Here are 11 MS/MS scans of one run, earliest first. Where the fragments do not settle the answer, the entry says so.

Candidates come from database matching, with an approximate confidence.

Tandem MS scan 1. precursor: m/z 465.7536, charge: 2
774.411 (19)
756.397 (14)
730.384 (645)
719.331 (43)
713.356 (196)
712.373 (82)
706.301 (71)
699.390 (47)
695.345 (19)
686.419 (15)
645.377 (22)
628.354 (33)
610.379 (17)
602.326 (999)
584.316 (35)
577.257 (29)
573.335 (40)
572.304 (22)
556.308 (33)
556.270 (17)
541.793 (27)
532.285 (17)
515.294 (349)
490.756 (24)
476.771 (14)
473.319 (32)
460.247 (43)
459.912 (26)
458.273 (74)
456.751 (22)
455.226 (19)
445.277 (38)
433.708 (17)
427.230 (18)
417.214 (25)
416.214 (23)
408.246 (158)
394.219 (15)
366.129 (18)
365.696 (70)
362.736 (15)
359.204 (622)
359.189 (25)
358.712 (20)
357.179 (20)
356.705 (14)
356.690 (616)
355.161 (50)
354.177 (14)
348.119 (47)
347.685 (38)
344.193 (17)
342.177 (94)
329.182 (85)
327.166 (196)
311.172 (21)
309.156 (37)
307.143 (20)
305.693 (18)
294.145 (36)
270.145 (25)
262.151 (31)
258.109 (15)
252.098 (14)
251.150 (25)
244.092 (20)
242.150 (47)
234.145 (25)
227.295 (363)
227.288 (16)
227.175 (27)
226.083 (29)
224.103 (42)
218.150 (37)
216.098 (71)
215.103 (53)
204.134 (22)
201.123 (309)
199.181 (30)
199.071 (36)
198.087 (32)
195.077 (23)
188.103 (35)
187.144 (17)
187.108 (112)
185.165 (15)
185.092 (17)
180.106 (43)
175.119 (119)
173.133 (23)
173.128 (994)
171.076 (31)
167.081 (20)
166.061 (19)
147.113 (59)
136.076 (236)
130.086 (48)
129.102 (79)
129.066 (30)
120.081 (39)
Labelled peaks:
y1 +R 175.12
y2 +S 262.15
y3 +P 359.20
y4 +V 458.27
y5 +G 515.29
y6 +S 602.33
y7 +Q 730.38
y7++ 365.70
b2 +SL 201.12
b3 +Q 329.18
b4 +S 416.21
b6 +GV 572.30
y3-NH3 342.18
y6-H2O 584.32
y7-H2O 712.37
y7-NH3 713.36
y7-H2O++ 356.69
y7-NH3++ 357.18
b3-H2O 311.17
b5-H2O 455.23
a2 173.13
prec-H2O++ 456.75
int. PS-H2O 167.08
int. PS 185.09
int. QS-CO 188.10
int. QS-H2O 198.09
int. QS 216.10
int. LQ 242.15
First choice: SLQSGVPSR, probability 0.99
Molecular formula: C38H67N13O14

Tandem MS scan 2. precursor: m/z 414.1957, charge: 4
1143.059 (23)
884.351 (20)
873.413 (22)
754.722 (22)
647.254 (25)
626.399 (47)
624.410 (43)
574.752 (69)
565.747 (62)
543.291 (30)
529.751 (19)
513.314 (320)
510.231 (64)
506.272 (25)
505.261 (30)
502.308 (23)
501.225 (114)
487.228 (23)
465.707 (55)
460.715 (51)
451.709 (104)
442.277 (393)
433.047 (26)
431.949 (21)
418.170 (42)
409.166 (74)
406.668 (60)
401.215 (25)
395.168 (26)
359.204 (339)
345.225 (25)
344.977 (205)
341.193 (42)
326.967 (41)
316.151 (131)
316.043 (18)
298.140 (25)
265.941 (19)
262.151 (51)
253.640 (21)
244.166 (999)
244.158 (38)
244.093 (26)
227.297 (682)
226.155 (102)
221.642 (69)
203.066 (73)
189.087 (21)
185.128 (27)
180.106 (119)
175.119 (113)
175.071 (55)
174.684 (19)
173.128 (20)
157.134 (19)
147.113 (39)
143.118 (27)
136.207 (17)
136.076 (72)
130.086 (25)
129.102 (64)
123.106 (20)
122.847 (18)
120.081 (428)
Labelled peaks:
y1 +R 175.12
y2 +S 262.15
y3 +P 359.20
y3++ 180.11
y4 +F 506.27
y4++ 253.64
b8++ 418.17
b10++ +IA 510.23
b11++ +E 574.75
y3-H2O 341.19
y7-H2O++ 401.22
b6-H2O 647.25
b8-H2O++ 409.17
b9-H2O++ 465.71
b10-H2O++ 501.23
b11-H2O++ 565.75
a2 189.09
imm(F) 120.08
First choice: ESSSHHP(ox)GIAEFPSR, probability 0.40

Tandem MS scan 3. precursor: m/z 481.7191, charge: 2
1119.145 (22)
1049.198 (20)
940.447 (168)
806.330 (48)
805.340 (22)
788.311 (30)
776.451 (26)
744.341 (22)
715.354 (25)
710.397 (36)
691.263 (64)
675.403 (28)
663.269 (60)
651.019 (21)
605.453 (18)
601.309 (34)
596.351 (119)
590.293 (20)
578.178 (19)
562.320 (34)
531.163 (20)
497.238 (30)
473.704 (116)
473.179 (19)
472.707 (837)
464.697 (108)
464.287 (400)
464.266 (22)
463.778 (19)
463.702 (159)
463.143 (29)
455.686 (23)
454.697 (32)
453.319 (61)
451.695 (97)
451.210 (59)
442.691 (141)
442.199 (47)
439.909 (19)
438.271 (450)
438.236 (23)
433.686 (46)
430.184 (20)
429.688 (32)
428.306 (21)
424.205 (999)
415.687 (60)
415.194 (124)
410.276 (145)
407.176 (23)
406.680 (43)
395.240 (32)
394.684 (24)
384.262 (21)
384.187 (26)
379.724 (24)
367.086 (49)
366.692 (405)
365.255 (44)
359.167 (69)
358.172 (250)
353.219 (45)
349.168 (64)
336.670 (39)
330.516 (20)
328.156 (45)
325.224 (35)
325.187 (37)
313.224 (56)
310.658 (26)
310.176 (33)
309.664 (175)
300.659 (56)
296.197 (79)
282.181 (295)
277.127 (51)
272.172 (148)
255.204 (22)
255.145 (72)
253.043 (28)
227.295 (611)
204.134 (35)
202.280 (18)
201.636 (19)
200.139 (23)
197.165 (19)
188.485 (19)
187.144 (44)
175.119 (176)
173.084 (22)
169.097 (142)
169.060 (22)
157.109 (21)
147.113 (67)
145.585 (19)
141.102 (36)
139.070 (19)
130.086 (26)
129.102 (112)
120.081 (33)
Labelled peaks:
y1 +R 175.12
y2 +P 272.17
y5 +PNL 596.35
y6 +N 710.40
b2 +D(na)D 253.04
b3 +N 367.09
b5 +PN 578.18
b6 +L 691.26
b7 +P 788.31
y1-H2O 157.11
y2-NH3 255.15
a6 663.27
First choice: DDNPNLPR plus a sodium ion in place of a proton (+21.982 Da), site not determined, probability 0.35

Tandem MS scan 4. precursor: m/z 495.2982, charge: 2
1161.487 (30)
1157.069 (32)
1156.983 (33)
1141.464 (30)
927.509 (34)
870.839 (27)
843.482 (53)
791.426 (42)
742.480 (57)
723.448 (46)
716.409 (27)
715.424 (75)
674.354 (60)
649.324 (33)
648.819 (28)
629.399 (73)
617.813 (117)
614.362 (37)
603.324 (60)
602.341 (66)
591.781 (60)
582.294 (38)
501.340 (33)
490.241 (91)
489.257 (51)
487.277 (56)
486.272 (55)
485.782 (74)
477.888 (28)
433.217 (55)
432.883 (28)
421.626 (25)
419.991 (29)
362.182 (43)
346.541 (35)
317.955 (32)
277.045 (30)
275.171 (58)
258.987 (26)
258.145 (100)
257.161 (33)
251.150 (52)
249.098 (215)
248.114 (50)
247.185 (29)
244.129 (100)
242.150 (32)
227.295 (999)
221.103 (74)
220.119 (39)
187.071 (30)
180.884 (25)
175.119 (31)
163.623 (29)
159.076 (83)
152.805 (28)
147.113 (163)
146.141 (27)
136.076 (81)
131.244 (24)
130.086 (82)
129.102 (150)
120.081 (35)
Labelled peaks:
y1 +K 147.11
y2 +Q 275.17
y4 +LL 501.34
b4 489.26
b5 +L 602.34
b6 +L 715.42
b7 +Q 843.48
y1-H2O 129.10
y1-NH3 130.09
y2-H2O 257.16
y2-NH3 258.15
imm(F) 120.08
First choice: FQGRLLQK, probability 0.95
Molecular formula: C45H76N14O11

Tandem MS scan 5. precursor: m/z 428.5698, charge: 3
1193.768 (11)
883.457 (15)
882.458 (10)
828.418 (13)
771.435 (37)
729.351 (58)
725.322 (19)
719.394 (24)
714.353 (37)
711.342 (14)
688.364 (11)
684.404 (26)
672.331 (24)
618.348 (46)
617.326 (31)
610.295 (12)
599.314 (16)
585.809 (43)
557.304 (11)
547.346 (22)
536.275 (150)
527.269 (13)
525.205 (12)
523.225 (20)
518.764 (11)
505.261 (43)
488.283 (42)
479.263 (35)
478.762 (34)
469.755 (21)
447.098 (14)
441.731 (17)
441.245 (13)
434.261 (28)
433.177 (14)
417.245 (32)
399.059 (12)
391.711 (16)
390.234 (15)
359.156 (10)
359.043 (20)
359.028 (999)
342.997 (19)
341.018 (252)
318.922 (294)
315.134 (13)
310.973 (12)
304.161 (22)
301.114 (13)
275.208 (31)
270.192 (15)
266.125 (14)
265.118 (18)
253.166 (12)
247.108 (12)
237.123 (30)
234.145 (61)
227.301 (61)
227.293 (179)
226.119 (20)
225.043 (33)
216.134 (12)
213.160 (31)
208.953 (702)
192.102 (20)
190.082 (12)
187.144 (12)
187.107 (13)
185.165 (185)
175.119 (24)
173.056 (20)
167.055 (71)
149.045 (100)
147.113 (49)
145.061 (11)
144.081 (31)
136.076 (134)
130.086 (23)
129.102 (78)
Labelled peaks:
y1 +K 147.11
y2 +S 234.15
y4 +SL 434.26
y5 +I 547.35
y6 +H 684.40
y7 +S 771.44
y9++ +GQ 478.76
y10++ +N(deam) 536.28
y11++ +V 585.81
b2 +LV 213.16
y1-H2O 129.10
y1-NH3 130.09
y2-H2O 216.13
y8-H2O++ 441.25
y9-H2O++ 469.76
y10-H2O++ 527.27
a2 185.17
y9++ M+1 479.26
First choice: LVN(deam)GQSHISLSK, probability 0.95
Molecular formula: C55H94N16O19

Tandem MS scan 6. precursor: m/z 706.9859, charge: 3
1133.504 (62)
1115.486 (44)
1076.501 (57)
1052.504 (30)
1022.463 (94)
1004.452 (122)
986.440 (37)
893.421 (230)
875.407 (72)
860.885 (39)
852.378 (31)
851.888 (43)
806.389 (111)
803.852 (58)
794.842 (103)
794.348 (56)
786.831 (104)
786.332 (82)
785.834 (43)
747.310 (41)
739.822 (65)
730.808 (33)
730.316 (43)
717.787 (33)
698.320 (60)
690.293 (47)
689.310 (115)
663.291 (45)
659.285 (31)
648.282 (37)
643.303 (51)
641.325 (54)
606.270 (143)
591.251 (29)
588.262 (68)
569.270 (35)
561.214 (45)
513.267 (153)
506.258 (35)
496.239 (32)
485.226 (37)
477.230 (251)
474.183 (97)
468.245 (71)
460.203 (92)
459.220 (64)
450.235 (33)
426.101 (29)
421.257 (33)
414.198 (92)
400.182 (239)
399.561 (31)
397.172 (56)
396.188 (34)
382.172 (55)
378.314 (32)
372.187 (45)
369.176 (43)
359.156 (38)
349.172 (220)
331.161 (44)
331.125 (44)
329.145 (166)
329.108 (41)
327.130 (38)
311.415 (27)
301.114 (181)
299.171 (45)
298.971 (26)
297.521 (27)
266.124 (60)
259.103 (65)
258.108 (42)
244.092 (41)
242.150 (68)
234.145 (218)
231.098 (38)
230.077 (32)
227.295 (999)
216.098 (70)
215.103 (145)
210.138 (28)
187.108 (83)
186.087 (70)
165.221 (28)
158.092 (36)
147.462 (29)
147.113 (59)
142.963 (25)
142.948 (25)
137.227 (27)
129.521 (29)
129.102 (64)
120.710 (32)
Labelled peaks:
y1 +K 147.11
y2 +S 234.15
y3 +D 349.17
y4 +Q 477.23
y5 +E 606.27
y7 +VT 806.39
y8 +S 893.42
y9 +E 1022.46
y10 +Q(-nh3) 1133.50
y14++ 739.82
y15++ +Q 803.85
b2 +VD 215.10
b3 +N 329.15
b4 +A 400.18
b5 +L 513.27
b6 +Q 641.33
y1-H2O 129.10
y3-H2O 331.16
y4-H2O 459.22
y4-NH3 460.20
y5-H2O 588.26
y6-H2O 689.31
y6-NH3 690.29
y8-H2O 875.41
y9-H2O 1004.45
y10-H2O 1115.49
y14-H2O++ 730.81
y15-H2O++ 794.84
b4-H2O 382.17
b5-NH3 496.24
a2 187.11
a4 372.19
int. NA-CO 158.09
int. NA 186.09
int. QS 216.10
int. DN 230.08
int. TE 231.10
int. LQ 242.15
int. QD 244.09
int. EQ 258.11
int. SGN 259.10
int. NAL 299.17
int. DNA 301.11
int. QDS 331.13
int. TEQ 359.16
int. DNAL 414.20
int. TEQD 474.18
First choice: VDNALQSGNSQ(-nh3)ESVTEQDSK, probability 0.65; VDNALQSGN(-nh3)SQESVTEQDSK, probability 0.10
Too few site-determining ions to place the modification firmly.

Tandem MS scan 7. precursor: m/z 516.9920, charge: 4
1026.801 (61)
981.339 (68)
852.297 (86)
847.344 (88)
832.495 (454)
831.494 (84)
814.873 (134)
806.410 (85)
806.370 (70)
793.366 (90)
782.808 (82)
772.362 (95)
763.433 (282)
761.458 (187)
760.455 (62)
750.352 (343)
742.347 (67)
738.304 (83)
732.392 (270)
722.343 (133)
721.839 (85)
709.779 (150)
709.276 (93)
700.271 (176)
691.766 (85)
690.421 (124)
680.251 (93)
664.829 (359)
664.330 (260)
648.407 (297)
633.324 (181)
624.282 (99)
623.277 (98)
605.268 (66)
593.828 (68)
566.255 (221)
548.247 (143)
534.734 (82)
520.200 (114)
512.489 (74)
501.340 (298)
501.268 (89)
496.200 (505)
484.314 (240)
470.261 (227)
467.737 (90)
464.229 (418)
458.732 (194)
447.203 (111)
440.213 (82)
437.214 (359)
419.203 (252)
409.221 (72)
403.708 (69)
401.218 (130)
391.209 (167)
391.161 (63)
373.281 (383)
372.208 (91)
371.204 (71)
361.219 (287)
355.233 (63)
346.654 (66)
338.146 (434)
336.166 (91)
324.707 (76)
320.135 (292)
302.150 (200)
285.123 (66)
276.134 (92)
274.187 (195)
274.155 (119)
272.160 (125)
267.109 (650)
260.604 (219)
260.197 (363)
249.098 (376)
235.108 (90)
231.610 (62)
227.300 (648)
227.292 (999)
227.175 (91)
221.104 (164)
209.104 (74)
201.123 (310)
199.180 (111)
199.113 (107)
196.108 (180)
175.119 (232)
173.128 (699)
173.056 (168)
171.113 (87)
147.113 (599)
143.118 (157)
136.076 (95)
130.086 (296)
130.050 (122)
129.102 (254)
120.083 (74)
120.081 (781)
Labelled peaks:
y1 +K 147.11
y11++ 664.33
y12++ +D 721.84
y13++ +G 750.35
y14++ +E 814.87
b2 +EH 267.11
b3 +A 338.15
b4 +V 437.21
b5 +E 566.26
b6 +G 623.28
b7 +D 738.30
y1-H2O 129.10
y1-NH3 130.09
y5-NH3++ 272.16
y14-NH3++ 806.37
b2-H2O 249.10
b3-H2O 320.14
b4-H2O 419.20
b5-H2O 548.25
b6-H2O 605.27
a4 409.22
prec-H2O++++ 512.49
int. QLL 355.23
int. DFQ 391.16
imm(F) 120.08
y11++ M+1 664.83
y12++ M+1 722.34
First choice: EHAVEGDC(triox)DFQLLKLDGK, probability 0.35

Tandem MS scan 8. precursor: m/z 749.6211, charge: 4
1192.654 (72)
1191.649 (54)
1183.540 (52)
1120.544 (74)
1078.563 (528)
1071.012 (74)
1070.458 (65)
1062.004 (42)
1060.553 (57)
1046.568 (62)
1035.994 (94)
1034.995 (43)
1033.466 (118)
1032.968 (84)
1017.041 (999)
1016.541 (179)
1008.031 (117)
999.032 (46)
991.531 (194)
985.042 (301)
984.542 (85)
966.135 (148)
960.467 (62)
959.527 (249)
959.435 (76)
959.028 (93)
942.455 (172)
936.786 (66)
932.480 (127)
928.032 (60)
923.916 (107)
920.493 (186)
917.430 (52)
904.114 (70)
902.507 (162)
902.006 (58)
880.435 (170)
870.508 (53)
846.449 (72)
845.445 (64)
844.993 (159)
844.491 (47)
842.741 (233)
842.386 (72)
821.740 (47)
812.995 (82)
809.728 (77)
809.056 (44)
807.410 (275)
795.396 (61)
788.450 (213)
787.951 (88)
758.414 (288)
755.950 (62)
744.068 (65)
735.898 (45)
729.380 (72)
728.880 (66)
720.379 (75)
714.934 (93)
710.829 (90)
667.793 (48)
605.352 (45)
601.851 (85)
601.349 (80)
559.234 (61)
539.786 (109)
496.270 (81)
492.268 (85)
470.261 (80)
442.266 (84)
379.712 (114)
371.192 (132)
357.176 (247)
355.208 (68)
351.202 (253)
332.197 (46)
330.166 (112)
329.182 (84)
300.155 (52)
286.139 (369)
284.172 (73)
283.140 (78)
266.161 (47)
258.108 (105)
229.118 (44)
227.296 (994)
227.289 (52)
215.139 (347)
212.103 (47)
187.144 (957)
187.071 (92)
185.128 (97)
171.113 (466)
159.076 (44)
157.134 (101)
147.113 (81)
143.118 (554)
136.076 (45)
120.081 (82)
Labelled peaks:
y1 +K 147.11
y2 +H 284.17
y3 +A 355.21
y4 +H 492.27
y5 +L 605.35
y6 +D 720.38
y7 +S 807.41
y8 +L 920.49
y9 +A 991.53
y9++ 496.27
y10 +S 1078.56
y10++ 539.79
y11 +L 1191.65
y14++ +PN(-nh3)A 728.88
y17++ +DDM(ox) 917.43
y20++ +AHV 1071.01
y21++ +V 1120.54
y23+++ +NA 809.06
y24+++ +T 842.74
y25+++ +L 880.44
y26+++ +A 904.11
y27+++ +D 942.46
y28+++ +A 966.14
b2 +VA 171.11
b3 +D 286.14
b4 +A 357.18
b5 +L 470.26
y2-H2O 266.16
y10-H2O 1060.55
y20-H2O++ 1062.00
a2 143.12
a4 329.18
a5 442.27
int. ADA 258.11
int. DAL 300.16
int. ADAL 371.19
y14++ M+1 729.38
y11 M+1 1192.65
First choice: VADALTNAVAHVDDM(ox)PN(-nh3)ALSALSDLHAHK, probability 0.70

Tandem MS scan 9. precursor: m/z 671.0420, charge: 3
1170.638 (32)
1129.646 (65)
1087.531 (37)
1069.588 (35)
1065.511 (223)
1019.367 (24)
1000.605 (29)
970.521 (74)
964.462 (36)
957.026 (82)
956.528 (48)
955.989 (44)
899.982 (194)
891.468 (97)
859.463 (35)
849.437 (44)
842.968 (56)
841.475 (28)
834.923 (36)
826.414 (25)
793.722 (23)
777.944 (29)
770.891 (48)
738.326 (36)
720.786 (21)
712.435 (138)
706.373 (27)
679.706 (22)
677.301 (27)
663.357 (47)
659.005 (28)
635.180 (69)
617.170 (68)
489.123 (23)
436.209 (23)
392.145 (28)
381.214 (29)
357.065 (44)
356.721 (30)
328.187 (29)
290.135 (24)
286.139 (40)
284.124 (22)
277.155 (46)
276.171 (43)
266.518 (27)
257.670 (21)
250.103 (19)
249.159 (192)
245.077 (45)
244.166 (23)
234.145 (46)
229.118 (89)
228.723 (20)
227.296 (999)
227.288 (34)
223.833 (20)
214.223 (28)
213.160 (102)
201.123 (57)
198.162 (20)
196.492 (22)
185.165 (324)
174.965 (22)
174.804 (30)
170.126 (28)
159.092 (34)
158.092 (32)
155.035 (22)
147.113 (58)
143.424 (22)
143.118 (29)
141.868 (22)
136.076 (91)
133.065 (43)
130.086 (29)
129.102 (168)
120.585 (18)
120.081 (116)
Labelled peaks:
y1 +K 147.11
y6 712.44
y6++ 356.72
y7 +E 841.48
y9 +EV 1069.59
y16++ 899.98
b2 +IV 213.16
b3 +D 328.19
b11 1170.64
y1-H2O 129.10
y1-NH3 130.09
y16-NH3++ 891.47
a2 185.17
imm(Y) 136.08
First choice: IVDPLYGIAEVEIPNIQK, probability 0.80

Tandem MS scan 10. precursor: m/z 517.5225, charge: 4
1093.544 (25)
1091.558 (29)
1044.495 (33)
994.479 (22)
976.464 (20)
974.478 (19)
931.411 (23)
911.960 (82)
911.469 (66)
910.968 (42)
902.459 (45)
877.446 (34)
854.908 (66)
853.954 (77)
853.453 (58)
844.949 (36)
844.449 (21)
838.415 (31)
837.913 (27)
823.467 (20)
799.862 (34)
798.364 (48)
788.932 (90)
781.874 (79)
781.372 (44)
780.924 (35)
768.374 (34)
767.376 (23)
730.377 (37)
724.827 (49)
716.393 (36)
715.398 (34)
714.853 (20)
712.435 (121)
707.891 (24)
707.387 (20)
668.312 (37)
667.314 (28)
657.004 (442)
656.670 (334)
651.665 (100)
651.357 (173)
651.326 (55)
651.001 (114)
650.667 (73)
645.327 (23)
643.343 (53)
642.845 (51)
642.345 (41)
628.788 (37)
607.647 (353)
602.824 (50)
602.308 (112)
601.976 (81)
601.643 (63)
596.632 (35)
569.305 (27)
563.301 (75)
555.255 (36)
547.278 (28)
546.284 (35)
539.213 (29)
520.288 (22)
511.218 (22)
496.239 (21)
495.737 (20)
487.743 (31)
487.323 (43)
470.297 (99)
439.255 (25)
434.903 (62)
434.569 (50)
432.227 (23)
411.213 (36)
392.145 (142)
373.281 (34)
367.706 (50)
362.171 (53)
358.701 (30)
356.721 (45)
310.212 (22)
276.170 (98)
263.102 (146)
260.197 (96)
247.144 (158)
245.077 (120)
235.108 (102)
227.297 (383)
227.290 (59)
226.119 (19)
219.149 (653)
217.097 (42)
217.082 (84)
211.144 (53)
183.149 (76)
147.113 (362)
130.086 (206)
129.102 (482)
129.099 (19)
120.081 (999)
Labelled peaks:
y1 +K 147.11
y2 +I 260.20
y3 +L 373.28
y4 +N 487.32
y6 +PQ 712.44
y6++ 356.72
y9 +VEE(na) 1091.56
y9++ 546.28
y11++ +PL 651.36
y12++ +K 715.40
y13++ +F 788.93
y14++ +E 853.45
y14+++ 569.31
y15++ +D 910.97
y15+++ 607.65
y16+++ +F 656.67
b2 +VF 247.14
b3 +D 362.17
b7++ 432.23
b10++ +LVE 602.82
y1-H2O 129.10
y1-NH3 130.09
y4-NH3 470.30
y8-H2O 974.48
y8-H2O++ 487.74
y11-H2O++ 642.35
y11-NH3++ 642.85
y14-H2O++ 844.45
y14-NH3++ 844.95
y15-NH3++ 902.46
b13-H2O++ 781.87
a2 219.15
int. PL-CO 183.15
int. PL 211.14
int. DE-CO 217.08
int. PQ 226.12
int. FD-CO 235.11
int. DE 245.08
int. FD 263.10
int. FK 276.17
int. PLV 310.21
int. FDE 392.15
int. PLVE 439.26
int. FDEF 539.21
imm(F) 120.08
y11-NH3++ M+1 643.34
y16+++ M+1 657.00
y14++ M+1 853.95
y15++ M+1 911.47
First choice: VFDEFKPLVEEPQNLIK plus a sodium ion in place of a proton (+21.982 Da), site not determined, probability 0.90

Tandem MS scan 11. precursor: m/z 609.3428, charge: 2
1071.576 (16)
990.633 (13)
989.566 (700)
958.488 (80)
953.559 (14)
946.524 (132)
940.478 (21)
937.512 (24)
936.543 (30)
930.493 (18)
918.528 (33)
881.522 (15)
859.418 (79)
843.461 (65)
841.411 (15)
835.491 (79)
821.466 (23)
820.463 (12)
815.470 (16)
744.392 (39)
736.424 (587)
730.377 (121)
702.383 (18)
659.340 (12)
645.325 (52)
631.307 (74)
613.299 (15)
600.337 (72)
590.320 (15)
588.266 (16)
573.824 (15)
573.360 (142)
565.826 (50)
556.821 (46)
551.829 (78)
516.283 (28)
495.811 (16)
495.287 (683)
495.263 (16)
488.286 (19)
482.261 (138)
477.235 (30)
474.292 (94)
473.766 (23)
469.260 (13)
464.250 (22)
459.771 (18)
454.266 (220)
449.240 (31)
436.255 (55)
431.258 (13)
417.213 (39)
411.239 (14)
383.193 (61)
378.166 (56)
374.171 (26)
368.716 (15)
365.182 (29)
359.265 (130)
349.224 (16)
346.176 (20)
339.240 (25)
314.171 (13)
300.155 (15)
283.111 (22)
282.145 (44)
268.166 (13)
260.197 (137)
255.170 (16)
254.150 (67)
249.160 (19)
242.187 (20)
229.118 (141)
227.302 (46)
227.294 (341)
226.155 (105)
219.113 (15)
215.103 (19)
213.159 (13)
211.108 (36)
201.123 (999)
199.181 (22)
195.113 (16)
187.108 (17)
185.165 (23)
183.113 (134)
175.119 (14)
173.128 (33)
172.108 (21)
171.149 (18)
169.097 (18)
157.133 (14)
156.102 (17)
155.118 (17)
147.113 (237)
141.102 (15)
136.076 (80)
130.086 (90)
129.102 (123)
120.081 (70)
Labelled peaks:
y1 +K 147.11
y2 +L 260.20
y3 +V 359.27
y4 +D 474.29
y5 +V 573.36
y6 +Y 736.42
y6++ 368.72
y7 +V 835.49
y8 +T(-h2o) 918.53
y8++ 459.77
y9 +A 989.57
y9++ 495.29
y10++ +L 551.83
b2 +DL 229.12
b3 +A 300.16
b4 +T(-h2o) 383.19
b5 +V 482.26
b6 +Y 645.33
b7 +V 744.39
b8 +D 859.42
b9 +V 958.49
b10 +L 1071.58
y1-H2O 129.10
y1-NH3 130.09
y2-H2O 242.19
b2-H2O 211.11
b3-H2O 282.15
b4-H2O 365.18
b5-H2O 464.25
b8-H2O 841.41
b9-H2O 940.48
a2 201.12
a5 454.27
a9 930.49
prec-H2O++ 600.34
int. T(-h2o)V-CO 155.12
int. T(-h2o)V 183.11
int. VL-CO 185.17
int. VD-CO 187.11
int. VL 213.16
int. VD 215.10
int. AT(-h2o)V 254.15
int. LAT(-h2o) 268.17
int. VDV 314.17
int. T(-h2o)VY 346.18
int. YVD 378.17
int. AT(-h2o)VY 417.21
int. VYVD 477.24
imm(Y) 136.08
First choice: DLAT(-h2o)VYVDVLK, probability 0.90
Molecular formula: C57H92N12O17

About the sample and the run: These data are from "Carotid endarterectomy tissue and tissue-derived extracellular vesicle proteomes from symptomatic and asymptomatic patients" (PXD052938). Source species: Homo sapiens. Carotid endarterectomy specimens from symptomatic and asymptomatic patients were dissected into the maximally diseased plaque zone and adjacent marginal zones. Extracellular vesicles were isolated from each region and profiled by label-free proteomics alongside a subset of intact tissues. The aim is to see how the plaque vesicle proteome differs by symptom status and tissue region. Tissue was pulverised and extracted in RIPA buffer. EVs were isolated by collagenase digestion, size exclusion chromatography and density gradient ultracentrifugation. Digestion used the PreOmics iST kit (Lys-C/trypsin). Label-free LC-MS/MS was run on an Orbitrap Exploris 480. The proteins underwent trypsin digestion. These are HCD spectra acquired on Orbitrap Exploris 480.